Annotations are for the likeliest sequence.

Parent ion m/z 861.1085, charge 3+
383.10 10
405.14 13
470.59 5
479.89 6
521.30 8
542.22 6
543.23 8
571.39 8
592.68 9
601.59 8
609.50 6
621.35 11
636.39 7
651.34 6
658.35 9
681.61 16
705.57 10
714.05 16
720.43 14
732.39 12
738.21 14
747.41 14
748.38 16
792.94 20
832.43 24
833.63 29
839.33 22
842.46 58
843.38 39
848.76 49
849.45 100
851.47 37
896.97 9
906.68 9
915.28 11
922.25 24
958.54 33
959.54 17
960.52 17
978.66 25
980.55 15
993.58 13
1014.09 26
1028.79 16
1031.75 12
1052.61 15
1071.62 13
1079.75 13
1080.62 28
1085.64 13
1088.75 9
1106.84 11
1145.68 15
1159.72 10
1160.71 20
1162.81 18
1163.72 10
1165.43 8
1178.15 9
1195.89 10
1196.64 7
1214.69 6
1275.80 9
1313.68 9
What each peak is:
- y3, 405.14
- y8++, 479.89
- y5, 621.35
- y6, 720.43
- y19+++, 738.21
- y14++, 792.94
- y15-H2O++ or y15-NH3++, 848.76
- b7-NH3, 851.47
- y16++, 922.25
- y8, 958.54
- y8 M+1, 959.54
- y17++, 978.66
- b8-NH3, 980.55
- y18++, 1014.09
- b18++, 1031.75
- y9, 1071.62
- y19++, 1106.84
- b20-H2O++, 1145.68
- b10, 1165.43
Interpretation: QQIK[+57.0215]ALEEPAVDMLHTVTDMVR (confidence 80%); else [+57.0215]-QQIKALEEPAVDMLHTVTDMVR (confidence 5%)
The peaks do not settle the modification site.
Source protein: Interferon-induced GTP-binding protein Mx1 (MX1, P20591) | Location: 460-481 | Organism: Homo sapiens

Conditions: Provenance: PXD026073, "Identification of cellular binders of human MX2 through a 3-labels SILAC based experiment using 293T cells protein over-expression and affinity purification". The analysed material came from Homo sapiens. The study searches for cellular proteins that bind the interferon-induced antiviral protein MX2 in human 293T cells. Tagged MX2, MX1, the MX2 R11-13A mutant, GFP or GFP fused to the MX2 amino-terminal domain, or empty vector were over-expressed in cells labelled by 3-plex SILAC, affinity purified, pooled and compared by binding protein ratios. Sample details: strain: 293T; material: cell lysate; extract: streptavidin affinity purification. Enzymatic digestion was performed using trypsin. The instrument used was LTQ Orbitrap Velos. Fragment masses are of low resolution, good to about 0.5 m/z.